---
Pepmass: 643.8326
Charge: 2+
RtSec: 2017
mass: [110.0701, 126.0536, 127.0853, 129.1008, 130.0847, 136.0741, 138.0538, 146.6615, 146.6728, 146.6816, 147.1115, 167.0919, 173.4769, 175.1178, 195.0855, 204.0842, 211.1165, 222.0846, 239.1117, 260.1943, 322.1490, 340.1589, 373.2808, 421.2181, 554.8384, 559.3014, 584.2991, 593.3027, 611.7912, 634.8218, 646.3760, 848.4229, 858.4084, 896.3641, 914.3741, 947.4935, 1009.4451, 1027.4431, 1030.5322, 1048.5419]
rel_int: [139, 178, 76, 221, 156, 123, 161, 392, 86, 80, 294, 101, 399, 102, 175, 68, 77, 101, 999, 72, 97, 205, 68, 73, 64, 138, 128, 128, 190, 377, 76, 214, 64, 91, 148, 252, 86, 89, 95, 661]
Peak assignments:
147.11	y1
260.19	y2
373.28	y3
646.38	y6
848.42	y8
947.49	y9
1048.54	y10
593.30	y11++
239.11	b2
340.16	b3
914.37	b9
129.10	y1-H2O
130.08	y1-NH3
1030.53	y10-H2O
584.30	y11-H2O++
322.15	b3-H2O
421.22	b4-H2O
896.36	b9-H2O
1009.45	b10-H2O
211.12	a2
634.82	precursor-H2O++
110.07	Imm-H
Likeliest peptide: THTVSDGSELIK 99%
Chemical formula: C54H91N15O21; Calculated mass: 1285.6514 Da; Precursor error: -0.6 ppm; Intensity explained: 64%; Bond coverage: 8 of 11; Organism: Labeo rohita; Measured neutral mass: 1285.651 Da

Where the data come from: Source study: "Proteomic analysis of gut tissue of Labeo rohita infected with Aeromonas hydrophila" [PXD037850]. The sample is from Labeo rohita. Recorded for this sample: material: intestine tissue; treatment: vehicle (PBS injection); time: 48 hours post infection. Digestion was done with trypsin. Instrument: Orbitrap Fusion; fragmentation: HCD.